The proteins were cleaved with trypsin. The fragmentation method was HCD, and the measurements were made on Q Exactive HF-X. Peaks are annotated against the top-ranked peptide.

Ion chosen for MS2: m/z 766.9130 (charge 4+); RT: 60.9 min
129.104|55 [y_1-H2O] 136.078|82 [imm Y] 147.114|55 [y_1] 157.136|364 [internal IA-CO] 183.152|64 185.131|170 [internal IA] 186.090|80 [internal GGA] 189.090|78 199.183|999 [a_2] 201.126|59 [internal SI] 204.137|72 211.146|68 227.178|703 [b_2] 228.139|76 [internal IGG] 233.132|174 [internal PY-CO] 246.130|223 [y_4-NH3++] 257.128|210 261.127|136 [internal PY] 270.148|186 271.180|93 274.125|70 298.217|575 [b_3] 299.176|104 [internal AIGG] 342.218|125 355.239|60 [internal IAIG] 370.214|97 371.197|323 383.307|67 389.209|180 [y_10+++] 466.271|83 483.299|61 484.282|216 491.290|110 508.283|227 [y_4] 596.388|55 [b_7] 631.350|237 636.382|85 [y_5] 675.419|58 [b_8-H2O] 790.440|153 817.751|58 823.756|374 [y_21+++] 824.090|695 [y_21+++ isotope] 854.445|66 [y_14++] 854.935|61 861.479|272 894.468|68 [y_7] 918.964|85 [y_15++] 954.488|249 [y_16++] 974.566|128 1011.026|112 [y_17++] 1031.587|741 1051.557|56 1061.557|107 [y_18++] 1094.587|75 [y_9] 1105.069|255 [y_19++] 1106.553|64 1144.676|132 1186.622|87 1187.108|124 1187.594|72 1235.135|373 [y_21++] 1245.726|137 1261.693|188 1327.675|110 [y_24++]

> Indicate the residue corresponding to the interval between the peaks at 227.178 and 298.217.
The gap comes to 71.039. The residue that fits is alanine (A), residue mass 71.037.

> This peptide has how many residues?
A total of 28 residues.

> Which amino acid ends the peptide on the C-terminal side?
K (lysine).

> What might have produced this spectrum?
LIAIGGAPYSTLAEYLEHASIEEKPYTK, very high
Likely interfering peptide: STVTIGLADALSSLGK/2 at m/z 766.94, with 189.090 b_2, 204.137 y_2, 491.290 y_5, 790.440 y_8, 861.479 y_9, 974.566 y_10, 1031.587 y_11, 1144.676 y_12, 1245.726 y_13